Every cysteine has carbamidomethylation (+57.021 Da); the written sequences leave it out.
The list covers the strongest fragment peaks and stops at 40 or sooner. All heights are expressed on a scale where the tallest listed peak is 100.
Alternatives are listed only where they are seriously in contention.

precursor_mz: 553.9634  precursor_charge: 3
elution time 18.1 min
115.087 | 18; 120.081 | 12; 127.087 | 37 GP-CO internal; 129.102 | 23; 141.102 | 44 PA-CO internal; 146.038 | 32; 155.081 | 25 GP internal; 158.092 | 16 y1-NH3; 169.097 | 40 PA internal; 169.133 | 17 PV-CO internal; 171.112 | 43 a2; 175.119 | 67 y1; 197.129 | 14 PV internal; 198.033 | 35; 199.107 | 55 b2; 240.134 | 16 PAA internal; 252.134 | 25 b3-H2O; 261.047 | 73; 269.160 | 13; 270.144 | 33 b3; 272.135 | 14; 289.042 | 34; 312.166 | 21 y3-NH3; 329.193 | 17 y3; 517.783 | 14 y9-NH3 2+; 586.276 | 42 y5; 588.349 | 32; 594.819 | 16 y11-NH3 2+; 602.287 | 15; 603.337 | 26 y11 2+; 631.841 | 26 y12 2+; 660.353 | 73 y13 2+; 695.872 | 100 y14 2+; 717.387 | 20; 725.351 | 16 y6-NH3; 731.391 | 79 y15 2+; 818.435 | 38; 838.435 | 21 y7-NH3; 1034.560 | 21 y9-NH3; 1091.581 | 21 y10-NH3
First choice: TPAAGGPGPVIRPCPGR (0.99)
Modified residues: only the fixed ones; Molecular formula: C71H118N24O20S; Monoisotopic mass: 1658.8675 Da; Error: +0.5 ppm; Backbone bonds with an ion: 8 of 16; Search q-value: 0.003; Species: Vicugna pacos; Observed mass: 1658.868 Da; Termini: one end was not made by the enzyme; Residues the ladder does not order: T1-P2, P7-R12, P13-C14, P15-G16

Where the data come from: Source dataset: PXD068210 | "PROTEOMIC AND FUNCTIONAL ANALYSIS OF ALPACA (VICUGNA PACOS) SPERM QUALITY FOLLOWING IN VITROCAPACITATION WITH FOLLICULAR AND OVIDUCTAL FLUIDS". Sample source (organism): Vicugna pacos. The proteins underwent trypsin digestion. Instrument: Q Exactive; fragmentation: HCD.